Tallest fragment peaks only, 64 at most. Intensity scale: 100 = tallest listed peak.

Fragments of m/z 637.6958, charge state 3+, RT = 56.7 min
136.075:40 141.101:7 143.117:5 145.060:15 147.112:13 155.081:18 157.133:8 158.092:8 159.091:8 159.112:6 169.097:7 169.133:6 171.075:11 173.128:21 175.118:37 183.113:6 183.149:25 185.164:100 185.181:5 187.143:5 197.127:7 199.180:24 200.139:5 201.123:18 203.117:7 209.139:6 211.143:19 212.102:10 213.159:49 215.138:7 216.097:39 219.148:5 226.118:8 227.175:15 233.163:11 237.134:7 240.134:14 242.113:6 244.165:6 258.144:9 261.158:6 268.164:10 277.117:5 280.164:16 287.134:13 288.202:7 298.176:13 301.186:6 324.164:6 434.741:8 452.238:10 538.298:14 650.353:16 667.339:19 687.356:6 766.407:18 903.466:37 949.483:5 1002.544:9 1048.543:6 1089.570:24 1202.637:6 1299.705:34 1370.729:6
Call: VILSGAAPLSVHVESYLR (99%)
Modified residues: none | Precursor mass error: +1.6 ppm | Backbone bonds with an ion: 12 of 17 | Neutral mass: 1910.066 Da
Annotation: 185.164 (a(2)), 213.159 (b(2)), 136.075 (immonium Y), 216.097 (int. SGA), 175.118 (y(1)), 903.466 (y(7)), 1299.705 (y(11)), 183.149 (int. PL-CO), 1089.570 (y(9)), 199.180 (int. IL-CO), 173.128 (int. LS-CO), 667.339 (y(5)), 211.143 (int. PL), 201.123 (int. LS), 766.407 (y(6)), 650.353 (y(11)++), 280.164 (int. PLS-H2O), 227.175 (int. IL), 145.060 (int. SG), 240.134 (int. AAP), 538.298 (y(4)), 287.134 (int. SGAA), 298.176 (int. PLS), 452.238 (y(7)++), 258.144 (int. LSG), 1002.544 (y(8)), 158.092 (y(1)-NH3), 141.101 (int. AP-CO), 169.097 (int. AP), 288.202 (y(2)), 237.134 (int. VH), 183.113 (int. LS-H2O), 1370.729 (y(12)), 324.164 (int. SVH), 209.139 (int. VH-CO), 1202.637 (y(10))

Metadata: The digest was prepared with trypsin. Fragmentation was carried out by HCD.